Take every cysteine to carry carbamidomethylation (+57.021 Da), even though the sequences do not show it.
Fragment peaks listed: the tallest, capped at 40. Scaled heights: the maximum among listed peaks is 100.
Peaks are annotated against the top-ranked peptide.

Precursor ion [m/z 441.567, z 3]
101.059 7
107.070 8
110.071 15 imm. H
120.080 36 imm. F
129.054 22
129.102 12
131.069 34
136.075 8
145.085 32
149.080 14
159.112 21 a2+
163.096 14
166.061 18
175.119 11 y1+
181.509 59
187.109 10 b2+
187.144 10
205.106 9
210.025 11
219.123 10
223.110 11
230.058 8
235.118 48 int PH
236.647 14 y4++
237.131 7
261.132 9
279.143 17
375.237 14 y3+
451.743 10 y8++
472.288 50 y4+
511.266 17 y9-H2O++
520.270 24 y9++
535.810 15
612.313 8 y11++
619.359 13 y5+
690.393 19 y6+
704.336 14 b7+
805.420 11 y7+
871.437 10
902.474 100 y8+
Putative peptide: VSPHPDAFPSLR (confidence 0.99)
Modified residues: none
Molecular formula: C60H91N17O17
Theoretical neutral mass: 1321.6779 Da
Bonds covered: 10 of 11
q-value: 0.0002
Source protein: Valine--tRNA ligase (VARS1, P26640)
Precursor neutral mass: 1321.679 Da
Termini: one end was not made by the enzyme

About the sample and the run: Sample origin: Homo sapiens. Conditions of this sample: strain: HEK293T; material: cells; genotype: overexpression of FLAG-tagged LARS; extract: anti-FLAG affinity purification, in-gel digest of LARS band. Digest: trypsin. The data come from Orbitrap Eclipse.